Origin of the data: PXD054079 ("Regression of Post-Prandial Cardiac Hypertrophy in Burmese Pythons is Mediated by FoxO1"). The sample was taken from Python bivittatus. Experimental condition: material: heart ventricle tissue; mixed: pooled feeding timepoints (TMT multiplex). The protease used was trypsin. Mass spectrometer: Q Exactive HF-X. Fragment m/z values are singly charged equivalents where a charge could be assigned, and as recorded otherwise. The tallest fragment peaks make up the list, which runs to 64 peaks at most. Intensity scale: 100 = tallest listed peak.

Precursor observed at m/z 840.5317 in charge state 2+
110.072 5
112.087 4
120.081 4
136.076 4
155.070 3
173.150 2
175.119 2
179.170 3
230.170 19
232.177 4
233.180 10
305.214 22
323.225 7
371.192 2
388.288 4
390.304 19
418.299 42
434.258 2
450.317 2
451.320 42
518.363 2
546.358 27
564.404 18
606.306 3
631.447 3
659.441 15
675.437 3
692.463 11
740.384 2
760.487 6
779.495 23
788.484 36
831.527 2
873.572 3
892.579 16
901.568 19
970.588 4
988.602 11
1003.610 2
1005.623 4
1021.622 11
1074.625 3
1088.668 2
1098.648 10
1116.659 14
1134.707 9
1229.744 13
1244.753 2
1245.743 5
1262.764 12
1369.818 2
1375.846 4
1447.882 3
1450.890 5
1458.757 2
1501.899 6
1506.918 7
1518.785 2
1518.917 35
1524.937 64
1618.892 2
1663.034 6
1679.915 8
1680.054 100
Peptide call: (+304.21)-IQLELSQIK(+304.21)
Probability: 99%
Alternative assignments: -
Formula: C64[13C]14H136N14[15N]4O21
Matched intensity: 69%
Bonds covered: 8 of 8
Source protein: Myosin-7B isoform X2 (MYH7B, A0A9F2N8N5)
Taxon: Python bivittatus
Observed mass: 1679.049 Da
Residues the ladder does not order: none
Matched peaks: 305.214: intact tag | 371.192: int. QLE | 390.304: a1 | 418.299: b1 | 451.320: y1 | 518.363: a2 | 546.358: b2 | 564.404: y2 | 631.447: a3 | 659.441: b3 | 675.437: y3-NH3 | 692.463: y3 | 760.487: a4 | 779.495: y4 | 788.484: b4 | 831.527: precursor-H2O^2+ | 873.572: a5 | 892.579: y5 | 901.568: b5 | 970.588: b6-H2O | 988.602: b6 | 1003.610: y6-H2O | 1021.622: y6 | 1088.668: a7 | 1098.648: b7-H2O | 1116.659: b7 | 1134.707: y7 | 1229.744: b8 | 1244.753: y8-H2O | 1245.743: y8-NH3 | 1262.764: y8 | 1680.054: precursor